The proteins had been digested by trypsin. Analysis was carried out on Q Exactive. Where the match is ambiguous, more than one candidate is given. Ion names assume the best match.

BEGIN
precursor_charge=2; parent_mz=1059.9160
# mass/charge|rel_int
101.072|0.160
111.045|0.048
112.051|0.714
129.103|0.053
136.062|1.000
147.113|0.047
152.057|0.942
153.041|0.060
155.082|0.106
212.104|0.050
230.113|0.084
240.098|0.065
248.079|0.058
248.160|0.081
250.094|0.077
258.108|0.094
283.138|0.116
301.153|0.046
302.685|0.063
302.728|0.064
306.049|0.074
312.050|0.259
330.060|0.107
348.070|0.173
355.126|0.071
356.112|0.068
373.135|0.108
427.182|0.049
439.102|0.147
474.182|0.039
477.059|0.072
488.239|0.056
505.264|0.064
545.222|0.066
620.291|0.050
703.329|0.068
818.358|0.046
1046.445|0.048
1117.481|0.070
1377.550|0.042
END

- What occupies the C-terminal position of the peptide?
  The residue is lysine (K).

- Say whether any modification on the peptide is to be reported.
  Yes, this peptide has phosphorylation on T13.

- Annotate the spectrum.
  101.072: Q immonium, 129.103: y(1)-H2O, 147.113: y(1), 155.082: b(2)-H2O, 248.160: y(2), 283.138: b(3)-H2O, 301.153: b(3), 488.239: y(4)-NH3, 505.264: y(4), 545.222: b(5), 620.291: y(5), 703.329: y(6)-H3PO4, 818.358: y(7)-H3PO4, 1046.445: y(9)-H3PO4, 1117.481: y(10)-H3PO4, 1377.550: y(12)-H3PO4

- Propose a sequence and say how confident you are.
  ATQEDVEMANNDT[Phospho]DQETK, probability 99%

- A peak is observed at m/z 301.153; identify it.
  That's b(3) at m/z 301.153, in other words the first 3 residues (ATQ), charge 1+.

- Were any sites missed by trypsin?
  Zero.

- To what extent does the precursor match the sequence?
  The deviation from the calculated m/z of 1059.9121 is +3.7 ppm.